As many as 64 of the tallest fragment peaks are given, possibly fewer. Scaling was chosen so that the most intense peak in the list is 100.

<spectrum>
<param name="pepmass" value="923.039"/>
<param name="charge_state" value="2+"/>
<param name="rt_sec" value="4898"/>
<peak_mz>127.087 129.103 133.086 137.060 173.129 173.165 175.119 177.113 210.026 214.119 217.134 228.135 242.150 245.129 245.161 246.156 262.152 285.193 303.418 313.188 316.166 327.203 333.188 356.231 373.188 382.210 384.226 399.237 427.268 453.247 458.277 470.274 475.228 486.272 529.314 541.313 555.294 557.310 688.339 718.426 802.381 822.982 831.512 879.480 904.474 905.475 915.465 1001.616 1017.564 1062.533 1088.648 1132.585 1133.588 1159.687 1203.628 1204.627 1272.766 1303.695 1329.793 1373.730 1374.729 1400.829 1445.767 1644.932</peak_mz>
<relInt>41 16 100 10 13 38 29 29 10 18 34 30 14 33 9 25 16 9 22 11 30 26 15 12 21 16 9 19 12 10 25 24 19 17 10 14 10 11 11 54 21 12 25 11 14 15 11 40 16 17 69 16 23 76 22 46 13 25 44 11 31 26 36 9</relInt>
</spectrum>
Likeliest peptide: SIPFAGLASGLLPFLVSR
Chance of being right: 0.99
Alternative assignments: none found
Calculated monoisotopic mass: 1844.0560 Da
Share of listed intensity explained: 35%
Bonds covered: 11 of 17
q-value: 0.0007
Protein: Depupylase (dop, A0A0S4KTH9)
Protein positions: 168-185
Neutral mass: 1844.063 Da
Order not fixed by the main ion series: S1-I2, P3-F4, G10-L11, P13-V16
Annotated peaks:
173.129: a2
175.119: y1
242.150: int(AGL)
262.152: y2
313.188: int(AGLA)
316.166: int(PFA)
373.188: int(PFAG)
486.272: int(PFAGL)
555.294: b6-H2O
557.310: int(PFAGLA)
718.426: y6
822.982: y16++
831.512: y7
1001.616: y9
1088.648: y10
1159.687: y11
1272.766: y12
1329.793: y13
1400.829: y14

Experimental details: Sample source (organism): Candidatus Nitrospira inopinata. Peptides were generated by digestion with trypsin. Fragmentation was carried out by HCD, with Q Exactive HF as the instrument.